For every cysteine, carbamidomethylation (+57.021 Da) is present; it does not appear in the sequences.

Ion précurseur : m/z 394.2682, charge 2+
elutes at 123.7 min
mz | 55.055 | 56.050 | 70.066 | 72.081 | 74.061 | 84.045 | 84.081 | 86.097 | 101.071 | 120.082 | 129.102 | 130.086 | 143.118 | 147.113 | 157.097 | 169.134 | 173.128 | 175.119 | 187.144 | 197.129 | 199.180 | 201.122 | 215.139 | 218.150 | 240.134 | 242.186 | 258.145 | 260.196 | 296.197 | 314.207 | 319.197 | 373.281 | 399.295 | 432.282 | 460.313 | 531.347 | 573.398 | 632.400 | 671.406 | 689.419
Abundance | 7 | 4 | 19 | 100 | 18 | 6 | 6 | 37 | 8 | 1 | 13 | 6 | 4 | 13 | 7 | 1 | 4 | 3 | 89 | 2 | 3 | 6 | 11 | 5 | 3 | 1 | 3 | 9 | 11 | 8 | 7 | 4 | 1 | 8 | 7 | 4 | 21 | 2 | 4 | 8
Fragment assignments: 147.113 -> y1, 260.196 -> y2, 373.281 -> y3, 460.313 -> y4, 573.398 -> y5, 215.139 -> b2, 129.102 -> y1-H2O, 130.086 -> y1-NH3, 242.186 -> y2-H2O, 197.129 -> b2-H2O, 74.061 -> a1, 187.144 -> a2, 173.128 -> int. LS-CO, 201.122 -> int. LS, 296.197 -> int. LLS-H2O, 314.207 -> int. LLS, 84.081 -> imm(K-NH3), 86.097 -> imm(L/I)
Assignment: TLLSLLK (85%); else TLISLLK (10%)
Modified residues: none; Chemical formula: C37H70N8O10; Calculated mass: 786.5215 Da; Precursor mass error: +0.5 ppm; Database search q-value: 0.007; Measured neutral mass: 786.522 Da; Order taken from the database: T1-L2

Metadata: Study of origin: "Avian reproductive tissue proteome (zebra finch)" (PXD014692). Taxonomy: Taeniopygia guttata. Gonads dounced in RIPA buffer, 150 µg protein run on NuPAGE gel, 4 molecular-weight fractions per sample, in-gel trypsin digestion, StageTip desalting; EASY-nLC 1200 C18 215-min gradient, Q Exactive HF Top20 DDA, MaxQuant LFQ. Recorded for this sample: run type: fraction series; extract: RIPA buffer protein extract, SDS-PAGE in-gel tryptic digest. Protease used: trypsin. Fragmentation type: HCD.